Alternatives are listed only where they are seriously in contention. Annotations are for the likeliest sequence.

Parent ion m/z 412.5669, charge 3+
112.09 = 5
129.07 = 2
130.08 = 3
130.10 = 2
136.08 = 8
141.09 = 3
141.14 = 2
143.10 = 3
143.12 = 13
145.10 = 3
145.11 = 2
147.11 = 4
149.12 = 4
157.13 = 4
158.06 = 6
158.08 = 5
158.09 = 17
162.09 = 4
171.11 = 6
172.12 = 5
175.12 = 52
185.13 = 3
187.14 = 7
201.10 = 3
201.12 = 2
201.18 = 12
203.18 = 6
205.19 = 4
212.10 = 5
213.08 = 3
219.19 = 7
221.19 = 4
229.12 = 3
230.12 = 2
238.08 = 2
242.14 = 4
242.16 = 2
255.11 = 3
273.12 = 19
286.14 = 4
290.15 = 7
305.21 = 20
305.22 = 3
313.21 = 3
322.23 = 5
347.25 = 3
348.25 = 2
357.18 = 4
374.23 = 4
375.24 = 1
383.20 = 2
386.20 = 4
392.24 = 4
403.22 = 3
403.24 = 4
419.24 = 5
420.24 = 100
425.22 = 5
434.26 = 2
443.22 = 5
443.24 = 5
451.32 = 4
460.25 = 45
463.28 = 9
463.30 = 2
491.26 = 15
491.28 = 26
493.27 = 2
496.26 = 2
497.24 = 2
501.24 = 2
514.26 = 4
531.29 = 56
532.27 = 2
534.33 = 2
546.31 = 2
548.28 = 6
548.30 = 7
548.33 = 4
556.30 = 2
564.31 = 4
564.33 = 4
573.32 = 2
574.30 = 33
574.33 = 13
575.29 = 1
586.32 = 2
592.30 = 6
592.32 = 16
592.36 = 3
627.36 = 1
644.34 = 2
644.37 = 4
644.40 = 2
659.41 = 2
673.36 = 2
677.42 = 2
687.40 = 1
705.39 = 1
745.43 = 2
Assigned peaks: 175.12 = y1 +R, 290.15 = y2 +D, 403.22 = y3 +L, 460.25 = y4 +G, 531.29 = y5 +A, 644.37 = y6 +L, 420.24 = b1 +(itraq8)-D, 491.28 = b2 +A, 592.32 = b3 +T, 158.09 = y1-NH3, 273.12 = y2-NH3, 386.20 = y3-NH3, 443.22 = y4-NH3, 514.26 = y5-NH3, 687.40 = b4-H2O, 392.24 = a1, 463.28 = a2, 564.33 = a3, 129.07 = int AG, 143.12 = int GL-CO, 157.13 = int LA-CO, 171.11 = int GL, 185.13 = int LA, 201.12 = int LD-CO, 229.12 = int LD, 357.18 = int AGLD, 112.09 = imm R-NH3
Match: (itraq8)-DATLAGLDR (confidence 0.99)
Modified residues: an iTRAQ 8-plex tag on the N-terminus | Mass error: -2.9 ppm | Explained intensity: 57% | Bonds covered: 8 of 8 | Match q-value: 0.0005 | Protein: enoyl-CoA hydratase (HADHA, A0ABI7XMS2) | Location: 391-399 | Protein's organism: Felis catus | Precursor neutral mass: 1234.679 Da

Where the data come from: The origin of the sample is Felis catus. The sample: time: 7 days post-infection. Proteins were proteolysed with trypsin. The measurements were made on TripleTOF 5600.